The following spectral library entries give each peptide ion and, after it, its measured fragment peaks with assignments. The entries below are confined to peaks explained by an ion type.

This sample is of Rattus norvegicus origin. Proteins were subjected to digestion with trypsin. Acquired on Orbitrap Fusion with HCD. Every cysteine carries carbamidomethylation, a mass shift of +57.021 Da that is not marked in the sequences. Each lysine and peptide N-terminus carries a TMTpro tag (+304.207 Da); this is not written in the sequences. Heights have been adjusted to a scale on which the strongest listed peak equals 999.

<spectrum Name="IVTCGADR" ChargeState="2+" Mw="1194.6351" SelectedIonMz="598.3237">
<mzs>158.092 175.119 273.119 289.096 305.214 319.107 390.144 390.303 401.178 404.123 418.204 418.298 517.366 561.209 578.235 618.414 662.256 679.282 778.350 778.445 835.466 1021.530</mzs>
<intensities>141 999 135 73 192 55 50 179 82 109 108 378 207 93 73 104 85 90 165 53 74 55</intensities>
<annotation>"y1-NH3" "y1" "y2-NH3" "int CGA" "cleaved tag" "int TCG" "int TCGA" "a1" "y4-NH3" "int CGAD" "y4" "b1" "b2" "y5-NH3" "y5" "b3" "y6-NH3" "y6" "y7" "b4" "b5" "b7"</annotation>
</spectrum>
Probability: 99%

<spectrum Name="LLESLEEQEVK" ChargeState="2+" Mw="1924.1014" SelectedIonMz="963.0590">
<mzs>305.214 390.303 418.298 451.319 531.382 550.388 660.424 679.430 729.446 747.456 807.489 860.541 936.531 989.582 1065.575 1066.574 1118.625 1119.627 1247.686 1375.727 1376.728</mzs>
<intensities>620 411 904 999 360 307 357 184 84 290 143 116 127 229 89 89 179 216 125 106 164</intensities>
<annotation>"cleaved tag" "a1" "b1" "y1" "b2" "y2" "b3" "y3" "b4-H2O" "b4" "y4" "b5" "y5" "b6" "y6" "y6 13C" "b7" "b7 13C" "y8-H2O" "b9" "y9-H2O"</annotation>
</spectrum>
Probability: 99%

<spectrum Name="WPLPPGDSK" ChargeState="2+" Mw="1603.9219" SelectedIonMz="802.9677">
<mzs>183.149 211.144 305.214 367.161 404.230 451.319 452.756 463.298 491.293 538.351 588.346 653.378 673.435 701.430 710.400 807.452 886.493 904.505 1114.641</mzs>
<intensities>49 55 336 69 66 161 326 543 774 282 93 30 109 243 85 245 54 999 130</intensities>
<annotation>"int PL-CO" "int PL" "cleaved tag" "int PPGD" "y5++" "y1" "y6++" "a1" "b1" "y2" "b2" "y3" "a3" "b3" "y4" "y5" "y6-H2O" "y6" "y8"</annotation>
</spectrum>
Probability: 99%

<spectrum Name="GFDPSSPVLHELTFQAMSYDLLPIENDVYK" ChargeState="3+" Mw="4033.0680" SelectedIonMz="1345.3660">
<mzs>267.108 305.214 380.192 451.319 509.304 569.256 614.382 624.330 671.358 671.860 713.451 735.880 736.381 792.421 792.923 828.477 833.940 834.441 895.447 942.520 980.510 981.011 1063.569 1071.564 1091.565 1092.570 1204.651 1281.698 1282.700</mzs>
<intensities>86 134 74 401 88 88 346 999 145 151 197 309 380 130 188 78 142 207 169 90 76 112 64 65 119 120 175 279 295</intensities>
<annotation>"int HE" "cleaved tag" "int LHE" "y1" "b2" "int PIEND" "y2" "b3" "b10++" "b10++ 13C" "y3" "b11++" "b11++ 13C" "b12++" "b12++ 13C" "y4" "b13-H2O++" "b13-H2O++ 13C" "b6" "y5" "b15++" "b15++ 13C" "a8" "y6" "b8" "b8 13C" "b9" "y8" "y8 13C"</annotation>
</spectrum>
Probability: 99%